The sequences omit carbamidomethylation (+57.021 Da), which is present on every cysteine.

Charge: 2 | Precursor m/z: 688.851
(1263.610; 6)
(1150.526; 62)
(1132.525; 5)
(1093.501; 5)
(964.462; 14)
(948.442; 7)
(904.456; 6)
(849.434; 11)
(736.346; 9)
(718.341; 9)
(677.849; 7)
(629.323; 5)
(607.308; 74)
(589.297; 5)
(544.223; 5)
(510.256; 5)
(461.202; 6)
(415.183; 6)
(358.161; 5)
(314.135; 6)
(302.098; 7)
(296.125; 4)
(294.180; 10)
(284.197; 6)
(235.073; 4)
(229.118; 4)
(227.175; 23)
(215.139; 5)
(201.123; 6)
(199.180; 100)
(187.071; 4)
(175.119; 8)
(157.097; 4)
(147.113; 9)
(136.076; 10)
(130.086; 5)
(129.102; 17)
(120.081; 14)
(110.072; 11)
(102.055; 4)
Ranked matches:
- IIGEDLEPSEFK 0.99
Mods: none | Elemental formula: C62H97N13O22 | Monoisotopic mass: 1375.6871 Da | Explained intensity: 85% | Bond coverage: 10 of 11 | Order taken from the database: S9-E10
Peak identities:
102.055 imm E
120.081 imm F
129.102 y1-H2O
130.086 y1-NH3
147.113 y1
187.071 internal GE
199.180 a2
201.123 internal DL-CO
227.175 b2
229.118 internal DL
284.197 b3
294.180 y2
296.125 internal EPS-H2O
302.098 internal GED
314.135 internal EPS
358.161 internal EDL
415.183 internal IGED
461.202 internal PSEF
510.256 y4
589.297 y5-H2O
607.308 y5
718.341 y6-H2O
736.346 y6
849.434 y7
964.462 y8
1093.501 y9
1150.526 y10
1263.610 y11

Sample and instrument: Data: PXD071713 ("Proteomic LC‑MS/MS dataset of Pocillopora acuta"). Biological source: Pocillopora acuta. Experimental condition: material: whole larvae (pool of 10); time: stage 4 settler. Proteolytic enzyme: trypsin. How were the spectra acquired? On Q Exactive HF, using HCD.